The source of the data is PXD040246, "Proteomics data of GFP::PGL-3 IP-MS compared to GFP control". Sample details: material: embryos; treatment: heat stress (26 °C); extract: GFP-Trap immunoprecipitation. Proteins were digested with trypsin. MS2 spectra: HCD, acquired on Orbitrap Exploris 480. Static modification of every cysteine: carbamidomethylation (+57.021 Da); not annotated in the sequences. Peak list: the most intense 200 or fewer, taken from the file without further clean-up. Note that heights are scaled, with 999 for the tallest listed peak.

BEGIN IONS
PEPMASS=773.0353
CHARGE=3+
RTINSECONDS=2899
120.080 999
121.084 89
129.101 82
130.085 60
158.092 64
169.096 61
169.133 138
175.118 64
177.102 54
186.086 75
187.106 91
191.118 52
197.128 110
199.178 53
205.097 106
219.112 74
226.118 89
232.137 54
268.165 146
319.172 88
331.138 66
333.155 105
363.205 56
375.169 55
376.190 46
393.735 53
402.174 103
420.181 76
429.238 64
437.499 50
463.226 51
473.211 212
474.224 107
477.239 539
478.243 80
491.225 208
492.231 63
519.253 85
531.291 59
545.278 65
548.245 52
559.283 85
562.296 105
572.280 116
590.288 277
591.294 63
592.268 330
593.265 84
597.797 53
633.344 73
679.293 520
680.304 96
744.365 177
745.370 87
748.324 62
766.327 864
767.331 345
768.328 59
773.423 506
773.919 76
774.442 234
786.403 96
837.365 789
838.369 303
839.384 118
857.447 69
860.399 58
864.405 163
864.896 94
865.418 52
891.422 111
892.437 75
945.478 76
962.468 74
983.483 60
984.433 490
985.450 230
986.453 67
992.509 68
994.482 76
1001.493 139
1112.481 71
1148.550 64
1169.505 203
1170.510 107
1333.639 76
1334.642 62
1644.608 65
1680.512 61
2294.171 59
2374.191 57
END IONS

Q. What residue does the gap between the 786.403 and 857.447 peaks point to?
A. A difference of 71.044 is observed; it matches alanine (A), residue mass 71.037.

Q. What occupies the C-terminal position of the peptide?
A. R = arginine.

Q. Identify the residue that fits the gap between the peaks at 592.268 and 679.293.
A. Spacing 87.025 -> serine (S), residue mass 87.032.

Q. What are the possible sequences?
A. VSGFGAAPVASGFGQFASSN[+0.9840]GTSGR (secure, 99%)

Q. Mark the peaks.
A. 120.080 imm(F), 121.084 imm(F) iso1, 158.092 y1-17, 169.096 b2-18, 169.133 int. PV-28, 175.118 y1, 177.102 int. GF-28, 186.086 int. GQ, 187.106 b2, 191.118 int. FA-28, 197.128 int. PV, 205.097 int. GF, 219.112 int. FA, 226.118 b3-18, 232.137 y2, 268.165 int. APV, 319.172 y3, 333.155 int. FGQ, 477.239 y5, 478.243 y5 iso1, 519.253 b6, 548.245 y11-17^2, 559.283 int. PVASGF, 562.296 a7, 572.280 b7-18, 590.288 b7, 591.294 b7 iso1, 592.268 y6, 679.293 y7, 748.324 y8-18, 766.327 y8, 767.331 y8 iso1, 786.403 b9, 837.365 y9, 838.369 y9 iso1, 857.447 b10, 864.405 y18^2, 983.483 b12-18, 984.433 y10, 1001.493 b12, 1112.481 y11, 1148.550 b13, 1169.505 y12, 1170.510 y12 iso1, 1333.639 b15, 1334.642 b15 iso1